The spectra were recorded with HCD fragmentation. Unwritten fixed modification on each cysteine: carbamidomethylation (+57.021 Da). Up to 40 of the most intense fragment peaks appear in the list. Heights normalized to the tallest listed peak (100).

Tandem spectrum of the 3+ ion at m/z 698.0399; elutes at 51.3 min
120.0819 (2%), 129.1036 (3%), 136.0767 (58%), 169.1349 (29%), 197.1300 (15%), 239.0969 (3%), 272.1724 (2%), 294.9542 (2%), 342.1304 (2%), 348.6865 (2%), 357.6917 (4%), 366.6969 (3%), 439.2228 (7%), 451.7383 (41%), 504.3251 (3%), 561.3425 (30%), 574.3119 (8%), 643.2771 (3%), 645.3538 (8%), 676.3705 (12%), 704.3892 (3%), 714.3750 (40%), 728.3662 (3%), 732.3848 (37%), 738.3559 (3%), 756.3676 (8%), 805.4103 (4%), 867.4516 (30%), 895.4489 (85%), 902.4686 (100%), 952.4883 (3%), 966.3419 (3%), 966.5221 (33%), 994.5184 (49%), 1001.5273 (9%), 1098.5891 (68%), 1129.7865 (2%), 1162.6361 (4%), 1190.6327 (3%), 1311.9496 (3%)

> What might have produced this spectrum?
{"RVFNGASYVPVPEDGPFLK": 0.99}

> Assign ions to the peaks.
- F immonium, 120.0819
- y1-H2O, 129.1036
- Y immonium, 136.0767
- int. VP-CO, 169.1349
- int. VP, 197.1300
- int. PED, 342.1304
- b7-H2O++, 357.6917
- b7++, 366.6969
- b8-H2O++, 439.2228
- y8++, 451.7383
- y4, 504.3251
- y5, 561.3425
- b5, 574.3119
- int. PEDGPF, 643.2771
- b6, 645.3538
- y6, 676.3705
- a7, 704.3892
- b7-H2O, 714.3750
- b7, 732.3848
- y7, 805.4103
- a8, 867.4516
- b8, 895.4489
- y8, 902.4686
- a9, 966.5221
- b9, 994.5184
- y9, 1001.5273
- y10, 1098.5891
- b11, 1190.6327

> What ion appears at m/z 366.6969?
Identity of m/z 366.6969: b7++ - the first 7 residues (RVFNGAS), charge 2+.

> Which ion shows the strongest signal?
That peak, m/z 902.4686, is y8: the last 8 residues (PEDGPFLK), charge 1+.

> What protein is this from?
AP-5 complex subunit mu-1 (AP5M1, Q9H0R1), residues 35 to 53.

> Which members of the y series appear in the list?
y4, y5, y6, y7, y8, y9 and y10.